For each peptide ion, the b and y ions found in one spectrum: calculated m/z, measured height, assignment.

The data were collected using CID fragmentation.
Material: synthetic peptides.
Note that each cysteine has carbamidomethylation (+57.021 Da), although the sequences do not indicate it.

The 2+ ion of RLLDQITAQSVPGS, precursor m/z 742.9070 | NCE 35
260.124	31	y3
270.192	1	b2
359.193	1	y4
383.277	1	b3
420.751	1	b7++
446.225	1	y5
456.269	1	b8++
498.303	1	b4
520.298	2	b9++
563.814	3	b10++
574.283	2	y6
613.349	6	b11++
626.362	1	b5
645.320	1	y7
661.875	2	b12++
690.386	3	b13++
746.368	1	y8
840.494	2	b7
859.452	1	y9
911.531	4	b8
987.511	1	y10
1039.589	5	b9
1102.537	1	y11
1126.621	3	b10
1215.622	1	y12
1225.690	100	b11
1328.706	1	y13

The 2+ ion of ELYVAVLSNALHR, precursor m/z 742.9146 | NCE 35
243.134	4	b2
312.178	16	y2
349.191	1	y6++
405.733	2	y7++
406.197	13	b3
425.262	11	y3
455.267	3	y8++
490.785	6	y9++
496.299	11	y4
505.266	8	b4
540.320	15	y10++
576.303	25	b5
610.342	28	y5
621.851	33	y11++
655.859	1	b12++
675.371	26	b6
678.393	5	y12++
697.374	85	y6
788.455	13	b7
810.458	100	y7
875.487	5	b8
909.526	68	y8
980.564	82	y9
989.530	1	b9
1060.567	14	b10
1079.632	20	y10
1173.651	6	b11
1242.695	5	y11
1310.710	15	b12
1355.779	1	y12

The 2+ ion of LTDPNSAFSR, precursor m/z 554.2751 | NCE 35
175.119	1	y1
215.139	17	b2
262.151	6	y2
284.148	1	y5++
330.166	17	b3
341.169	1	y6++
389.696	27	y7++
409.219	13	y3
427.219	1	b4
447.209	58	y8++
480.257	9	y4
497.733	7	y9++
541.262	2	b5
567.289	7	y5
628.294	3	b6
681.331	7	y6
699.331	6	b7
778.384	100	y7
846.399	5	b8
893.411	88	y8
933.431	1	b9
994.459	8	y9

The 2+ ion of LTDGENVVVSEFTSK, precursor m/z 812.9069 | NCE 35
234.145	1	y2
330.166	2	b3
335.193	6	y3
387.187	1	b4
399.206	1	y7++
482.261	34	y4
498.274	5	y9++
516.230	5	b5
611.304	26	y5
619.817	1	y11++
630.273	5	b6
648.328	1	y12++
698.336	59	y6
705.841	8	y13++
729.341	30	b7
756.365	5	y14++
797.404	81	y7
828.410	16	b8
896.472	100	y8
927.478	20	b9
995.541	17	y9
1014.510	11	b10
1109.584	29	y10
1143.553	21	b11
1238.626	3	y11
1290.621	7	b12
1295.648	8	y12
1391.669	4	b13
1410.675	10	y13
1478.701	2	b14
1511.722	1	y14

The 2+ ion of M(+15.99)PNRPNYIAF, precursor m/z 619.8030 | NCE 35
237.123	9	y2
245.095	1	b2
306.650	1	b5++
350.207	2	y3
359.138	1	b3
363.671	1	b6++
440.737	1	y7++
445.203	22	b7++
497.759	1	y8++
501.745	44	b8++
513.271	1	y4
515.240	5	b4
537.263	100	b9++
546.285	1	y9++
627.314	1	y5
724.366	2	y6
726.335	2	b6
880.468	1	y7
889.398	11	b7
994.510	2	y8
1002.483	22	b8
1073.520	3	b9
1091.563	1	y9

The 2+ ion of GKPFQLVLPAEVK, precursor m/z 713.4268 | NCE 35
246.181	9	y2
283.176	1	b3
328.703	1	y6++
336.197	1	b6++
375.224	2	y3
378.237	1	y7++
430.245	2	b4
434.779	1	y8++
442.274	1	b8++
446.261	1	y4
498.808	1	y9++
526.319	1	b10++
543.314	50	y5
558.303	4	b5
572.342	2	y10++
590.840	2	b11++
620.869	100	y11++
640.374	2	b12++
656.398	45	y6
671.388	10	b6
684.916	6	y12++
755.466	41	y7
770.456	12	b7
868.550	34	y8
883.540	23	b8
980.593	4	b9
996.609	25	y9
1051.630	2	b10
1143.677	7	y10
1180.672	21	b11
1240.730	38	y11
1279.741	9	b12

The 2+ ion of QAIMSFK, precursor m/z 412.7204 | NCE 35
147.113	2	y1
200.103	7	b2
256.630	1	y4++
294.181	15	y2
313.173	14	y5++
313.187	14	b3
348.691	1	y6++
381.213	100	y3
444.228	1	b4
512.254	52	y4
531.260	1	b5
625.338	14	y5
678.328	1	b6
696.375	2	y6

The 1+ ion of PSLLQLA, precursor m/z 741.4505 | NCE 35
298.176	5	b3
331.198	5	y3
411.260	11	b4
444.282	2	y4
539.319	38	b5
557.366	2	y5
644.398	2	y6
652.403	100	b6

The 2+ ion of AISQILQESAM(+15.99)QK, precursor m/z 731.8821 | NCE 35
272.160	2	b3
275.171	8	y2
355.163	2	y6++
400.219	14	b4
419.192	1	y7++
422.207	49	y3
493.244	41	y4
513.303	41	b5
532.276	3	y9++
580.276	72	y5
596.306	14	y10++
626.387	33	b6
639.822	74	y11++
696.364	2	y12++
709.319	71	y6
754.446	22	b7
837.377	76	y7
883.488	40	b8
950.461	100	y8
970.520	27	b9
1041.557	25	b10
1063.545	28	y9
1188.593	25	b11
1191.604	3	y10
1278.636	11	y11
1316.651	19	b12

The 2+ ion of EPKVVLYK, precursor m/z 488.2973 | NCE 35
147.113	2	y1
227.103	1	b2
277.171	1	b5++
310.176	2	y2
311.202	1	y5++
375.250	12	y6++
415.245	1	b7++
423.776	100	y7++
454.266	1	b4
522.329	3	y4
621.397	3	y5
749.492	1	y6
829.482	2	b7

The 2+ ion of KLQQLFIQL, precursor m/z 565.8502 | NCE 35
242.186	49	b2
260.160	33	y2
306.197	1	b5++
370.245	22	b3
373.245	34	y3
379.732	13	b6++
436.274	43	b7++
498.303	11	b4
500.303	100	b8++
520.313	34	y4
611.388	57	b5
633.397	8	y5
758.456	94	b6
761.456	10	y6
871.540	96	b7
889.514	3	y7
999.599	13	b8
1002.598	1	y8

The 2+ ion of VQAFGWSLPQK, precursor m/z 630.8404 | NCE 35
228.134	25	b2
275.171	1	y2
299.171	21	b3
372.224	57	y3
446.240	11	b4
485.308	24	y4
503.261	7	b5
517.277	7	y9++
572.340	37	y5
581.306	11	y10++
689.341	17	b6
758.420	18	y6
776.373	11	b7
815.441	44	y7
889.457	35	b8
962.509	39	y8
986.509	1	b9
1033.547	100	y9
1114.568	6	b10
1161.605	1	y10

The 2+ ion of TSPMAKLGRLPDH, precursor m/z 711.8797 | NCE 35
271.104	2	y2
286.140	1	b3
365.202	1	b7++
368.156	12	y3
393.713	1	b8++
404.227	1	y7++
417.180	1	b4
468.275	5	y8++
481.241	8	y4
488.217	6	b5
503.793	4	y9++
528.305	3	b10++
569.313	3	y10++
616.312	5	b6
617.840	93	y11++
634.345	79	b12++
637.342	9	y5
661.356	3	y12++
694.363	100	y6
729.396	13	b7
786.418	4	b8
807.447	26	y7
935.542	15	y8
942.519	11	b9
1006.579	8	y9
1055.603	33	b10
1137.620	4	y10
1152.656	2	b11
1234.672	2	y11
1267.683	33	b12

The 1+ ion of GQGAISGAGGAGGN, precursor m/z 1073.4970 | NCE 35
375.162	2	y5
432.184	22	y6
503.221	7	y7
514.262	3	b6
560.242	45	y8
571.283	6	b7
642.321	26	b8
647.274	100	y9
699.342	5	b9
756.363	21	b10
760.358	39	y10
827.401	66	b11
831.396	9	y11
884.422	23	b12
888.417	52	y12
941.444	18	b13